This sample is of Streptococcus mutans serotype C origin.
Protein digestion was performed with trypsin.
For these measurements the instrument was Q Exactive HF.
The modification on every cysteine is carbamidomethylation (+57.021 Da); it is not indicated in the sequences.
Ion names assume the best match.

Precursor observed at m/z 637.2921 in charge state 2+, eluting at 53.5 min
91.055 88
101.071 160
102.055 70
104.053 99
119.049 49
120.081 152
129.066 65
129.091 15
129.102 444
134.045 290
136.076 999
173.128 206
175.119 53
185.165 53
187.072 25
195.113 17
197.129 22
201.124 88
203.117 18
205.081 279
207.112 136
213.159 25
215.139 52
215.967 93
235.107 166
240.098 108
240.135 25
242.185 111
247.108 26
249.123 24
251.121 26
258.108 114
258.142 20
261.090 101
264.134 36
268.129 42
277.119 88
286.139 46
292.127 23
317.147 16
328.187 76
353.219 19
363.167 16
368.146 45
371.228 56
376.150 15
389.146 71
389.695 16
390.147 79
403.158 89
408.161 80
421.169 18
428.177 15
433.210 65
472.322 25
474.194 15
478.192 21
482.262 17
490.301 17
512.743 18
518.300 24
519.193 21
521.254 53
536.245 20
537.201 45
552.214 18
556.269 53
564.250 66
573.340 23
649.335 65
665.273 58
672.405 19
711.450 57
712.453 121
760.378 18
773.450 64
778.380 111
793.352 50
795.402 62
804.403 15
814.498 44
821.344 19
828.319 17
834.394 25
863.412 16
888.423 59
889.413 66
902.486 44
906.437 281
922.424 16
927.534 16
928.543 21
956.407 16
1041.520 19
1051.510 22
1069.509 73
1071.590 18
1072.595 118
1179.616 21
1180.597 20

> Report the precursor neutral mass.
Take the m/z, subtract 1.00728, multiply what remains by 2, and you get 1272.570 Da.

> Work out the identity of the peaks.
y1 at 134.045 | y2 at 205.081 | y3 at 368.146 | b2 at 242.185 | b3 at 371.228 | b4 at 518.300 | b5 at 649.335 | b6 at 778.380 | b6^2 at 389.695 | b7 at 906.437 | b8 at 1069.509 | y2-18 at 187.072 | y4-18 at 478.192 | b3-18 at 353.219 | b6-18 at 760.378 | b7-18 at 888.423 | b7-17 at 889.413 | a4 at 490.301 | QYA internal at 363.167 | MEQ internal at 389.146 | EFM-18 internal at 390.147 | EQY-18 internal at 403.158 | EFM internal at 408.161 | EQY internal at 421.169 | EFME internal at 537.201 | MEQY internal at 552.214 | immonium Q at 101.071 | immonium E at 102.055 | immonium M at 104.053 | immonium F at 120.081 | immonium Y at 136.076

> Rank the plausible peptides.
LKEFMEQYAD
P(correct): 0.99
Could also be: n/a

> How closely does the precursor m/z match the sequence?
Error 0.0 ppm vs. calculated m/z 637.2921.

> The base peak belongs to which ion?
m/z 136.076 = immonium Y; the immonium ion of tyrosine.

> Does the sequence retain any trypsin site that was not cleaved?
Yes, 1; the enzyme did not cut after K2.